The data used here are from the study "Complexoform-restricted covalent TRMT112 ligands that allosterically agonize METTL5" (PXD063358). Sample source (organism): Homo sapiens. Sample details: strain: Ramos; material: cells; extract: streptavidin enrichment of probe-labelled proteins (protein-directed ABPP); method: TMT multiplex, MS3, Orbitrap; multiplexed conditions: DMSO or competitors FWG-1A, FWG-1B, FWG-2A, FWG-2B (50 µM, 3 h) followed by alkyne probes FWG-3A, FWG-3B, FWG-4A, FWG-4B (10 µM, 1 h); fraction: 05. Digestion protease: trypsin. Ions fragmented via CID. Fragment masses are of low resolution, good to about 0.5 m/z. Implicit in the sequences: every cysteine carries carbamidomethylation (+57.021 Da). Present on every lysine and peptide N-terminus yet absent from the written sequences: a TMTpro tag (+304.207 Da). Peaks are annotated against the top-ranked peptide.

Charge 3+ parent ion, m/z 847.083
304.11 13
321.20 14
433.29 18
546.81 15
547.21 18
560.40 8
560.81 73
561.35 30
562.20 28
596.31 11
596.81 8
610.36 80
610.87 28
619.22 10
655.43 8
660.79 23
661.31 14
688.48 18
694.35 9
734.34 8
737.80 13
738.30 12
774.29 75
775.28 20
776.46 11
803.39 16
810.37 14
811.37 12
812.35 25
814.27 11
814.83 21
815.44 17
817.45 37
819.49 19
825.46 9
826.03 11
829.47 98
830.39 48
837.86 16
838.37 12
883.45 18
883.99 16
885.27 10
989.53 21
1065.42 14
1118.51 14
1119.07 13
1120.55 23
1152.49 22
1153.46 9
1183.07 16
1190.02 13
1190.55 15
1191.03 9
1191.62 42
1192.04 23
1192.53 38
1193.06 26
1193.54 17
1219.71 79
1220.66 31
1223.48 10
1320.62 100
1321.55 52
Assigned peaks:
304.11 → y2
433.29 → y3
562.20 → y4
774.29 → y6
1065.42 → y8
1152.49 → y9
1223.48 → y10
1320.62 → y11
660.79 → y11^2+
829.47 → b5
1120.55 → b7
560.81 → b7^2+
1219.71 → b8
610.36 → b8^2+
694.35 → b10^2+
737.80 → b11^2+
819.49 → b12^2+
883.45 → b13^2+
989.53 → b15^2+
1118.51 → b17^2+
1183.07 → b18^2+
810.37 → b12-H2O^2+
1191.62 → a8
775.28 → y6 13C
830.39 → b5 13C
1153.46 → y9 13C
1220.66 → b8 13C
1321.55 → y11 13C
What it could be:
- ARPEAYQVPASYQPDEEER	0.99
Theoretical neutral mass: 2538.2311 Da | Share of listed intensity explained: 63% | Protein match: RanBP-type and C3HC4-type zinc finger-containing protein 1 (RBCK1, Q9BYM8) | Stretches of unproven order: A1-A5, Y6-Q7, P14-D15